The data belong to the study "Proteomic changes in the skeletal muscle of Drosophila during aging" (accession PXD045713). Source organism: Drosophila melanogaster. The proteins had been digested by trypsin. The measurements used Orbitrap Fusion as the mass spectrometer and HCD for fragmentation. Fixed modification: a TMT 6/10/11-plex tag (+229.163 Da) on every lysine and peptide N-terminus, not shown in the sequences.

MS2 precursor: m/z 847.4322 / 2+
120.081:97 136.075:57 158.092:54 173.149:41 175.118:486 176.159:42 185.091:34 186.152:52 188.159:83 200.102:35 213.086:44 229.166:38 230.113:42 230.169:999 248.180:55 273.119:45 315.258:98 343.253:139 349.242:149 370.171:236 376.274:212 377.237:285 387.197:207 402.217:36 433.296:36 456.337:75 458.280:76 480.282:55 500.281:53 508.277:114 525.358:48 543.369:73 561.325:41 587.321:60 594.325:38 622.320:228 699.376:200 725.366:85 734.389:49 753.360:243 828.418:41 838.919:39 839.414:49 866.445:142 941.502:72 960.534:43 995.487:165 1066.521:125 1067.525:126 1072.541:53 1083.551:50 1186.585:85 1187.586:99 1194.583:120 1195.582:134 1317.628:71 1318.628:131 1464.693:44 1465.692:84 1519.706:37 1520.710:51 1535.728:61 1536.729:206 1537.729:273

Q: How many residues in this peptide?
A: Residues: 12.

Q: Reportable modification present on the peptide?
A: Negative.

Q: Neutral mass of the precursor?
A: Using (m/z − 1.00728) × 2, the mass is 1692.850 Da.

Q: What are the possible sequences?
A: FMNMLEAQIPDR
ID confidence: high, 99%
Alternatives: none in contention

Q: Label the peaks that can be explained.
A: {"immonium F": 120.081, "y1-NH3": 158.092, "y1": 175.118, "PD-CO internal": 185.091, "AQ internal": 200.102, "PD internal": 213.086, "whole tag": 230.169, "y2-NH3": 273.119, "a1": 349.242, "y3-NH3": 370.171, "b1": 377.237, "y3": 387.197, "a2": 480.282, "y4": 500.281, "b2": 508.277, "a3": 594.325, "b3": 622.320, "y6": 699.376, "a4": 725.366, "b4": 753.360, "y7": 828.418, "prec-NH3 2+": 838.919, "prec-NH3 2+ isotope": 839.414, "b5": 866.445, "y8": 941.502, "b6": 995.487, "b7": 1066.521, "b7 isotope": 1067.525, "y9": 1072.541, "y10": 1186.585, "y10 isotope": 1187.586, "b8": 1194.583, "b8 isotope": 1195.582, "y11": 1317.628}

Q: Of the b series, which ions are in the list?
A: b1, b2, b3, b4, b5, b6, b7 and b8.

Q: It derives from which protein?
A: beta-N-acetylhexosaminidase (Hexo1, Q0E8H9), residues 112 to 123.